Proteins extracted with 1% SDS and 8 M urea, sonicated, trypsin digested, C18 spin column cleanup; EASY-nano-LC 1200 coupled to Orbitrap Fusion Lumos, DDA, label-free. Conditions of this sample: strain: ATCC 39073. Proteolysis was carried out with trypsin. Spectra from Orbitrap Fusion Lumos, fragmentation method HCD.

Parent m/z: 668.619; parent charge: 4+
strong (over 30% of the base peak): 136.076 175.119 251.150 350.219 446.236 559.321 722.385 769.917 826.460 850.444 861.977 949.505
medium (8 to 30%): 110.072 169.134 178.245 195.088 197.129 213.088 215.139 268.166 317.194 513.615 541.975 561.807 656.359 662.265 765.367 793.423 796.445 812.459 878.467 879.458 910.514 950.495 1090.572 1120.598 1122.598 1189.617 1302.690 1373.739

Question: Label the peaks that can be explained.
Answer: 850.44 y8, 350.22 b3, 769.92 b14++, 251.15 b2, 861.98 b16++, 559.32 y5, 722.39 y6, 136.08 immonium Y, 826.46 b15++, 175.12 y1, 949.51 y9, 446.24 y4, 793.42 y7, 197.13 internal-VP, 513.62 b14+++, 169.13 internal-VP-CO, 656.36 b11++, 317.19 y3, 110.07 immonium H

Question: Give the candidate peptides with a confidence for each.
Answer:
1. LHVPVQLHSHYIGGLAVGAYLEAAR (0.99)

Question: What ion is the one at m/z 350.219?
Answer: For m/z 350.219, the assignment is b3: the first 3 residues (LHV), charge 1+.

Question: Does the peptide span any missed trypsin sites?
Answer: Missed sites: 0.